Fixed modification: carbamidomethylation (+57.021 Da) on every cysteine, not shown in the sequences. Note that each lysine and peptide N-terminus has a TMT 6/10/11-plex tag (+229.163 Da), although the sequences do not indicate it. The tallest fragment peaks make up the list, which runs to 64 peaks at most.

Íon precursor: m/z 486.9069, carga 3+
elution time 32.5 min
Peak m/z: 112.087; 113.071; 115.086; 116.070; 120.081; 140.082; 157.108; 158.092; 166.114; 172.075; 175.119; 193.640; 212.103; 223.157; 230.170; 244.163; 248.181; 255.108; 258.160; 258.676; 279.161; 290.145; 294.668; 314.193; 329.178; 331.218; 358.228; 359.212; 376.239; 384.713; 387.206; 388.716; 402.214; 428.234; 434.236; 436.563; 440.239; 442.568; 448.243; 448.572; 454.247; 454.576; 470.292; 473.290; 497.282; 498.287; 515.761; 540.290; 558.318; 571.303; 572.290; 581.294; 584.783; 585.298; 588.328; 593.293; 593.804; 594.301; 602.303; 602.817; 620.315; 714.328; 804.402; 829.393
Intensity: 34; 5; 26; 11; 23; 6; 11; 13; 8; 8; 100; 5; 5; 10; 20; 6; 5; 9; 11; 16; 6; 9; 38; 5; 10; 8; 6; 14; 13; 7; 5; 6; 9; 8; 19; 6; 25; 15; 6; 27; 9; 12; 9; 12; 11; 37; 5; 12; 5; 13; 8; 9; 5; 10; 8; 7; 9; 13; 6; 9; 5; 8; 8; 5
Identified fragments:
175.12 y1 +R
331.22 y2 +R
166.11 y2++
279.16 y4++ +PE
193.64 b1++ +R
588.33 b3 +SD
294.67 b3++
157.11 y1-H2O
158.09 y1-NH3
314.19 y2-NH3
540.29 y4-NH3
387.21 y6-H3PO4++
571.30 b3-NH3
329.18 b4-H3PO4++
515.76 b7-H3PO4++
454.25 precursor-H3PO4+++
112.09 immonium R-NH3
120.08 immonium F
230.17 cleaved tag
Best candidate: RSDS(+79.97)FPERR - very high
Chemical formula: C55[13C]4H97N19[15N]O21P
Backbone bonds with an ion: 5 of 8
From protein: Negative elongation factor E (NELFE, P18615)
Precursor neutral mass: 1457.699 Da
Residues the ladder does not order: S2-D3, S4-F5, P6-E7

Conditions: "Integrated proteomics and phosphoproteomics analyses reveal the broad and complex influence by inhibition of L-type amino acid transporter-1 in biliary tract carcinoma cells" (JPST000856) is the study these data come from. Species sampled: Homo sapiens. The sample: strain: KKU-213; material: biliary tract cancer cells; extract: IMAC phosphopeptide enrichment. Proteins were subjected to digestion with trypsin. Which instrument? Q Exactive.